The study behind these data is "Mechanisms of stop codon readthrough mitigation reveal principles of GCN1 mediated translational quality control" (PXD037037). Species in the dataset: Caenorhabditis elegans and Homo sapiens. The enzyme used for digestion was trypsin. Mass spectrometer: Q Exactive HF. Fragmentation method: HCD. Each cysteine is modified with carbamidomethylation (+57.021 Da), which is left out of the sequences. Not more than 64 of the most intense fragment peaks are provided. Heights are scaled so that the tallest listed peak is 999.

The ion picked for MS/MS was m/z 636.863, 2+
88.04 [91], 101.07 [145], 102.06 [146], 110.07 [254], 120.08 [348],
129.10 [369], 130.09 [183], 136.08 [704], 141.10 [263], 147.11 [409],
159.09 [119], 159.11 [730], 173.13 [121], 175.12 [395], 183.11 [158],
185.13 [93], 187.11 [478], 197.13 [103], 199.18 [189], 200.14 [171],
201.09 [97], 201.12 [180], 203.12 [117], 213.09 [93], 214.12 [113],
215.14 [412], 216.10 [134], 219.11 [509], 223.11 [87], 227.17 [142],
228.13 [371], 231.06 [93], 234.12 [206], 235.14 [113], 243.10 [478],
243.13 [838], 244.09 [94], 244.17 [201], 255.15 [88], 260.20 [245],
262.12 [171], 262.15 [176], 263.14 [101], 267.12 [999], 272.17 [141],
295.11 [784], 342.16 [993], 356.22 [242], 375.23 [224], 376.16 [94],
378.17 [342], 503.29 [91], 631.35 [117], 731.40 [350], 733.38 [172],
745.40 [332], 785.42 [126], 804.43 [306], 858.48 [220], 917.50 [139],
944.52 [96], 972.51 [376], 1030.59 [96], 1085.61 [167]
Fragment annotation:
147.11: y1+
733.38: y7+
804.43: y8+
917.50: y9+
1030.59: y10+
243.13: b2+
356.22: b3+
129.10: y1-H2O+
130.09: y1-NH3+
215.14: a2+
101.07: Imm-Q
102.06: Imm-E
Sequences that fit:
1. LELLASSQNAVK: 0.90
Molecular formula: C55H97N15O19 | Calculated mass: 1271.7085 Da | Cleavages seen: 5 of 11 | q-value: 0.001 | Source protein: Carbohydrate kinase PfkB domain-containing protein (CELE_T24C12.3, Q22721) | Position in protein: 86-97 | Species: Caenorhabditis elegans | Order not shown by the fragments: L1-E2, S6-V11